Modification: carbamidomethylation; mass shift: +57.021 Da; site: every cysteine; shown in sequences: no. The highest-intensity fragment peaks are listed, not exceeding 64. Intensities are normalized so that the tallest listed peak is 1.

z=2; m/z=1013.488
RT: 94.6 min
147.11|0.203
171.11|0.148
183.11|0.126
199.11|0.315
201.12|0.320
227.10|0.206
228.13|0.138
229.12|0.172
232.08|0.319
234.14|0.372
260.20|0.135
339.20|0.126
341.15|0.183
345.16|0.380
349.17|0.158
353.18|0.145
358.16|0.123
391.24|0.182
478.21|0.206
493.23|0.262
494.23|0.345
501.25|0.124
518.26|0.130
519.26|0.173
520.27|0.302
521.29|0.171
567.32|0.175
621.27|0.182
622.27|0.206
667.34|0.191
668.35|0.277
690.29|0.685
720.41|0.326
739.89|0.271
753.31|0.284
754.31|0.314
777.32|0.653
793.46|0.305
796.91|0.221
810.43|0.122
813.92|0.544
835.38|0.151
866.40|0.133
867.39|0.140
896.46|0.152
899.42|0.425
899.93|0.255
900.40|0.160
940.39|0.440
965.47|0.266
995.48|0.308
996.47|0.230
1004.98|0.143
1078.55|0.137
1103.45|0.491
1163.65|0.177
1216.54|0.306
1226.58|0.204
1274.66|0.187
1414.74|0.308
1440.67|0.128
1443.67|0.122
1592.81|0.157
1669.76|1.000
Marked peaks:
1669.76 → y14
690.29 → y6
777.32 → y7
1103.45 → y9
940.39 → y8
899.42 → y15(2+)
234.14 → y2
201.12 → a2
1216.54 → y10
478.21 → y4
147.11 → y1
341.15 → int PEN
229.12 → b2
349.17 → y3
835.38 → y14(2+)
1004.98 → p-NH3(2+)
339.20 → b3-H2O
1443.67 → y12
810.43 → b7
Best candidate: DLKPENLLYYSPDEDSK
Confidence: high, 99%
Modified residues: none
Molecular formula: C90H136N20O33
Calculated monoisotopic mass: 2024.9579 Da
Share of listed intensity explained: 39%
Bond coverage: 12 of 16
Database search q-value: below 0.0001
Protein: Protein kinase domain-containing protein (NEMVEDRAFT_v1g120257, A7SJ85)
Observed mass: 2024.961 Da
Stretches of unproven order: D1-L2, P4-E5, N6-L7, P12-D13

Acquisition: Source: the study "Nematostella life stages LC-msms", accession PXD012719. The sample analysed here came from Nematostella vectensis. Digestion was done with trypsin. Fragmentation: HCD; instrument: Q Exactive.